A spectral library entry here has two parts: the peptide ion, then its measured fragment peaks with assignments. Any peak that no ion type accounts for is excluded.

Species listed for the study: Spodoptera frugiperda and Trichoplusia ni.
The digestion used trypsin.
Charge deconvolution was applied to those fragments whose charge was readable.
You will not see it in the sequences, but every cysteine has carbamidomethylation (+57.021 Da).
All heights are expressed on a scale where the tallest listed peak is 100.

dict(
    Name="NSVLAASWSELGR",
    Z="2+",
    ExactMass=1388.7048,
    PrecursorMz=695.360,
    mz_values=[174.088,175.119,184.072,185.129,185.166,187.108,202.082,213.160,232.141,273.156,283.141,284.121,300.193,301.151,345.225,397.206,414.236,467.265,468.247,474.267,485.272,561.301,747.380,816.396,834.412,887.438,905.449,958.467,976.486,1071.561,1089.570,1188.639],
    intensity_values=[6.6,2.9,4.4,1.5,1.9,1.8,15.7,2.3,3.3,4.4,17.1,3.6,1.5,36.1,5.6,2.1,6.0,1.8,1.5,3.0,1.9,10.6,17.3,2.0,44.4,3.3,63.7,5.1,94.1,3.9,100.0,14.4],
    annotation=["a2","y1","b2-H2O","int LA","int VL-CO","int SV","b2","int VL","y2","a3","b3-H2O","b3-NH3","int SVL","b3","y3","b4-NH3","b4","b5-H2O","b5-NH3","y4","b5","y5","y6","y7-H2O","y7","y8-H2O","y8","y9-H2O","y9","y10-H2O","y10","y11"]
)
Confidence in the match: 99%